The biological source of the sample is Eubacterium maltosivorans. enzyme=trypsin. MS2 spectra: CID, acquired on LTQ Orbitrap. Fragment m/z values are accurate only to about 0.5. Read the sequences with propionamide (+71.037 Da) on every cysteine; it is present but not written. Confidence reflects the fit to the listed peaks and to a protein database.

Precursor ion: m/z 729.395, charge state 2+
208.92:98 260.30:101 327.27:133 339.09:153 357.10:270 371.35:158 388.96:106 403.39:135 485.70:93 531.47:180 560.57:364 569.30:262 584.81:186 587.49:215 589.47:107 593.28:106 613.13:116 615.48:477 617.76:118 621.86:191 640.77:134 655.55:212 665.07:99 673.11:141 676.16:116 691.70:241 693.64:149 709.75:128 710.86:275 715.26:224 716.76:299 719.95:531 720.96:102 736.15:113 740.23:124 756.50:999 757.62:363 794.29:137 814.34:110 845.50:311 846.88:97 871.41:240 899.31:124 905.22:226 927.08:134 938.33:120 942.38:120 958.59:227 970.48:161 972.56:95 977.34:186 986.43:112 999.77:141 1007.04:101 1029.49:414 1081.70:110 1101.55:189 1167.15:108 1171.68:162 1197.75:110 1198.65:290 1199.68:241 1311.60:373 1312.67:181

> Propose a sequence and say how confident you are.
- DIAEALEAQKEIK - almost certain

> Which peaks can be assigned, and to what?
719.95	prec-H2O²⁺
615.48	y11²⁺
1029.49	y9
1311.60	b12
845.50	y7
1198.65	b11
1199.68	b11 M+1
958.59	y8
1312.67	b12 M+1
371.35	y3-H2O
260.30	y2

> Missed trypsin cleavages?
No cut occurred after K10, so the count is 1.

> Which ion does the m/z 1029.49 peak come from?
m/z 1029.49 is due to y9, that is, the last 9 residues (ALEAQKEIK), charge 1+.

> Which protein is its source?
Large ribosomal subunit protein bL9 (rplI, A0A4V1GM67), residues 97 to 109.

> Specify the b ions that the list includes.
b11 and b12.